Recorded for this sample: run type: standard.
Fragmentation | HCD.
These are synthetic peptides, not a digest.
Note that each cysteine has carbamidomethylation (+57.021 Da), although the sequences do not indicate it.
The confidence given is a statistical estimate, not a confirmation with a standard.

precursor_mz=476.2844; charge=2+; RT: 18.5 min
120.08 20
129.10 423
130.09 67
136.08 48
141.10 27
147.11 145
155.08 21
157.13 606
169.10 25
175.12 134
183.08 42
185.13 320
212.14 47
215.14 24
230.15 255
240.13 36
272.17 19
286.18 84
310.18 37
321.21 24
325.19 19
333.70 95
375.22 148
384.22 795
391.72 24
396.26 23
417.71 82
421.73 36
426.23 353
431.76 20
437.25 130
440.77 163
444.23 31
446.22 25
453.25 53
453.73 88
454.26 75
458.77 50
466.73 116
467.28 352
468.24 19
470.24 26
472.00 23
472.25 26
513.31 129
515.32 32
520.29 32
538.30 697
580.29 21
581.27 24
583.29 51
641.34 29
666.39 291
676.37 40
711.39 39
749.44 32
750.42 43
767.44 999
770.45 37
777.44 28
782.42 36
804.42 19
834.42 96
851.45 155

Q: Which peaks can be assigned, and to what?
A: y1 +R (175.12), y3 +YV (437.25), y4 +T (538.30), y5 +K (666.39), y5++ (333.70), y6 +T (767.44), y6++ (384.22), y7++ +I (440.77), b2 +AI (185.13), b3 +T (286.18), b5 +KT (515.32), y4-H2O (520.29), y5-NH3++ (325.19), y6-NH3 (750.42), y6-H2O++ (375.22), y7-H2O++ (431.76), b4-H2O (396.26), a2 (157.13), parent-H2O++ (467.28), internal TK-H2O (212.14), internal IT (215.14), internal TK (230.15), immonium Y (136.08)

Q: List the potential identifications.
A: AITKTYVR - 99%

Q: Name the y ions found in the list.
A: y1, y3, y4, y5, y6 and y7.

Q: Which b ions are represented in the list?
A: b2, b3 and b5.